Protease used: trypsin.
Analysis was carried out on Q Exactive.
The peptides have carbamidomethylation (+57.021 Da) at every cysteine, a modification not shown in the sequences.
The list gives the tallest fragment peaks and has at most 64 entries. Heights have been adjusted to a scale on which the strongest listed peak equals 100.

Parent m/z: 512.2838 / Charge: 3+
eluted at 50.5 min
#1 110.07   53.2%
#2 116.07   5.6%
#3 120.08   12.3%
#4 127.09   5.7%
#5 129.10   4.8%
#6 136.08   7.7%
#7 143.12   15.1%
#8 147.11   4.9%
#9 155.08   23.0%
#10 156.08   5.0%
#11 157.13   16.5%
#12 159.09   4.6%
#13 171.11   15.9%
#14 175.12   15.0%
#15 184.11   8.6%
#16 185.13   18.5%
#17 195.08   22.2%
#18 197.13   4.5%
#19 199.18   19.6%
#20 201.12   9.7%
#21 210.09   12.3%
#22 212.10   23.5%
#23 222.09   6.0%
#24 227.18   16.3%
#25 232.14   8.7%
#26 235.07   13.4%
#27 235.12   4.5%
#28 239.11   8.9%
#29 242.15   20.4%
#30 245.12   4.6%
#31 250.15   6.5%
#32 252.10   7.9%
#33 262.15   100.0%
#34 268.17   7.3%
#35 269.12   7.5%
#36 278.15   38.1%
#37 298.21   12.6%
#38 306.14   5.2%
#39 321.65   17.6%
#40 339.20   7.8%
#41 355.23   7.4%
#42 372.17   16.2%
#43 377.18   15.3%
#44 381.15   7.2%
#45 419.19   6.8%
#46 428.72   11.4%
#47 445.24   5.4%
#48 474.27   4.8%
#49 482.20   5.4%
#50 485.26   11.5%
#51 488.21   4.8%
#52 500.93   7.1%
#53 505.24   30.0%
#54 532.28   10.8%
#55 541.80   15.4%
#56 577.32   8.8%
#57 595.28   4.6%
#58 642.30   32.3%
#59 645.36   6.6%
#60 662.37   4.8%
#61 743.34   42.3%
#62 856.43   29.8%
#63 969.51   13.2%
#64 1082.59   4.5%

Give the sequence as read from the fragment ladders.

Taking the precursor at m/z 512.2838 with its charge of 3+, we get a neutral mass of 1533.830 Da.

Reading the y ions from the C-terminus, with water plus a proton (19.018) as the start:
y1 175.12: +156.10 = R
y2 262.15: +87.03 = S
y3 377.18: +115.03 = D
y4 505.24: +128.06 = Q
y5 642.30: +137.06 = H
y6 743.34: +101.04 = T
y7 856.43: +113.09 = L/I
y8 969.51: +113.08 = L/I
y9 1082.59: +113.08 = L/I
From the final y ion to the full peptide (MH+): 452.25 = an unread stretch

From the N-terminus, the b series, with one proton (1.007) as its origin:
b2 212.10: +211.09 = possibly N + P
b3 269.12: +57.02 = G

b 269.12 plus y 1082.59 differs from the neutral mass plus two protons by 184.13 = possibly A + L/I

Putting the steps together: <211.09>G<184.13>LLLTHQDSR. This is not a full sequence. L is written for L/I.

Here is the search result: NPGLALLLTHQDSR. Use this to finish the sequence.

211.09 = NP (calculated 211.096)
184.13 = LA (calculated 184.121)
Its calculated mass is 1533.826 Da, and the precursor gives 1533.830.

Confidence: 0.99
Labelled peaks: {"262.15": "y2", "110.07": "H immonium", "743.34": "y6", "642.30": "y5", "505.24": "y4", "856.43": "y7", "212.10": "b2", "155.08": "internal PG", "195.08": "b2-NH3", "242.15": "internal GLA", "199.18": "internal LL-CO", "185.13": "internal LA", "321.65": "y5++", "157.13": "internal LA-CO", "227.18": "internal LL", "372.17": "y6++", "171.11": "internal GL", "541.80": "y9++", "377.18": "y3", "143.12": "internal GL-CO", "175.12": "y1", "969.51": "y8", "298.21": "internal LAL", "485.26": "y8++", "428.72": "y7++", "239.11": "internal TH", "577.32": "y10++", "184.11": "a2", "252.10": "b3-NH3", "339.20": "internal PGLA", "269.12": "b3", "355.23": "internal GLAL", "268.17": "internal PGL", "381.15": "internal HQD", "127.09": "internal PG-CO", "482.20": "internal THQD", "488.21": "y4-NH3", "474.27": "y13+++", "662.37": "y12++", "245.12": "y2-NH3", "1082.59": "y9"}